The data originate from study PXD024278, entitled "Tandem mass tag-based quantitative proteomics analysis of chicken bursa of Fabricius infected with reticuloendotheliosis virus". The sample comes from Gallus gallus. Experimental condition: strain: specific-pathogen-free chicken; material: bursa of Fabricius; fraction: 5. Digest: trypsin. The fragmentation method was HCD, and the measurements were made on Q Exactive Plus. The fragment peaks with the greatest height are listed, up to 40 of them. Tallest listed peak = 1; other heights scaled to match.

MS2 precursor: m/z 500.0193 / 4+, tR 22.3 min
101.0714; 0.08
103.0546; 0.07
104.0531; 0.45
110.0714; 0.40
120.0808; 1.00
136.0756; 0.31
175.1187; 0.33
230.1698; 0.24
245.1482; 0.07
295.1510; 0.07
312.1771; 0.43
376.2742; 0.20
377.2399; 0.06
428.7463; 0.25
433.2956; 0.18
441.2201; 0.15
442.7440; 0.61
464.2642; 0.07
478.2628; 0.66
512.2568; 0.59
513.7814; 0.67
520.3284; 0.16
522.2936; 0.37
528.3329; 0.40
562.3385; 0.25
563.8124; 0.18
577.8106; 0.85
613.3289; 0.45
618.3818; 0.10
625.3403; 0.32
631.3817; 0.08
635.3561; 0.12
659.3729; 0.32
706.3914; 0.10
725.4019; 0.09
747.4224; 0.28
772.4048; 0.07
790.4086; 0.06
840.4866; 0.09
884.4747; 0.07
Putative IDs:
1. [TMT6plex]-FLQEHAAQAFLAEHR, probability 99%
Formula: C88[13C]4H138N25[15N]O24
Monoisotopic mass: 1996.0482 Da
Precursor error: -0.0 ppm
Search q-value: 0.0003
Measured neutral mass: 1996.048 Da
Order not fixed by the main ion series: L2-Q3
Ion assignments:
imm. F	120.0808
b8++	577.8106
b7++	513.7814
b6++	478.2628
b5++	442.7440
y4	512.2568
b9++	613.3289
y2	312.1771
imm. H	110.0714
y1	175.1187
y5	625.3403
b4	747.4224
cleaved tag	230.1698
y3	441.2201
b3	618.3818
imm. Q	101.0714
y6	772.4048
y2-NH3	295.1510
b5	884.4747
b1	377.2399